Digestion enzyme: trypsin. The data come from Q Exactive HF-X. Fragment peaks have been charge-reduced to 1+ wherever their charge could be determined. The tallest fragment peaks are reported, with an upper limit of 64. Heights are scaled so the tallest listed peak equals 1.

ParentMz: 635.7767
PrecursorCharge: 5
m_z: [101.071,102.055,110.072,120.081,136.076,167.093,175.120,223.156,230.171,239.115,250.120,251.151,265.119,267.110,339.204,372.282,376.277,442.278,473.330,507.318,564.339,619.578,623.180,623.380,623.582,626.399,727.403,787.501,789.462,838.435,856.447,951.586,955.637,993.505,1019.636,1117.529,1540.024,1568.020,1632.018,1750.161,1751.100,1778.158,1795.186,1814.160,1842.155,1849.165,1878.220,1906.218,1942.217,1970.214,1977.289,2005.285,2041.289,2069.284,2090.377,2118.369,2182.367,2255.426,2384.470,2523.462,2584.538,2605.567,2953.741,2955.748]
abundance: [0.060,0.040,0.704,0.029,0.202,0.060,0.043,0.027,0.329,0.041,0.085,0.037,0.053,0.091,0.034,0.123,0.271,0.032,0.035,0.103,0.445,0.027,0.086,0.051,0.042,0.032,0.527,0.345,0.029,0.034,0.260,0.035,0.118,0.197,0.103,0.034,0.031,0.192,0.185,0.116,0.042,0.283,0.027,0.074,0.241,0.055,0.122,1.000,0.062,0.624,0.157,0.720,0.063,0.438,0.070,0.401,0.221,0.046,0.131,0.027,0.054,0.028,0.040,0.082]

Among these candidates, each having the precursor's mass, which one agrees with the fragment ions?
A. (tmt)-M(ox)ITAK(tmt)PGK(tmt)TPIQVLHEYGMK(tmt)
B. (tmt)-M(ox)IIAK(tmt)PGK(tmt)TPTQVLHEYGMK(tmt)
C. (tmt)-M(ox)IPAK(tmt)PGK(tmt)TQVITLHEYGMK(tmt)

Candidate A: (tmt)-M(ox)ITAK(tmt)PGK(tmt)TPIQVLHEYGMK(tmt). Matched b and y ions stand at 13 for A, 10 for B and 8 for C.

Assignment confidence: 99%
Peak annotations: 101.071 (immonium Q), 102.055 (immonium E), 110.072 (immonium H), 136.076 (immonium Y), 223.156 (int(LH-CO)), 230.171 (intact tag), 239.115 (int(HE-CO)), 251.151 (int(LH)), 267.110 (int(HE)), 339.204 (int(PIQ)), 376.277 (y1), 507.318 (y2), 564.339 (y3), 727.403 (y4), 838.435 (y5-H2O), 856.447 (y5), 955.637 (b5-CH4SO), 993.505 (y6), 1019.636 (b5), 1568.020 (b9-CH4SO), 1632.018 (b9), 1778.158 (b11-CH4SO), 1814.160 (a11), 1842.155 (b11), 1906.218 (b12-CH4SO), 1942.217 (a12), 1970.214 (b12), 2005.285 (b13-CH4SO), 2041.289 (a13), 2069.284 (b13), 2118.369 (b14-CH4SO), 2182.367 (b14), 2255.426 (b15-CH4SO), 2384.470 (b16-CH4SO), 2584.538 (y17)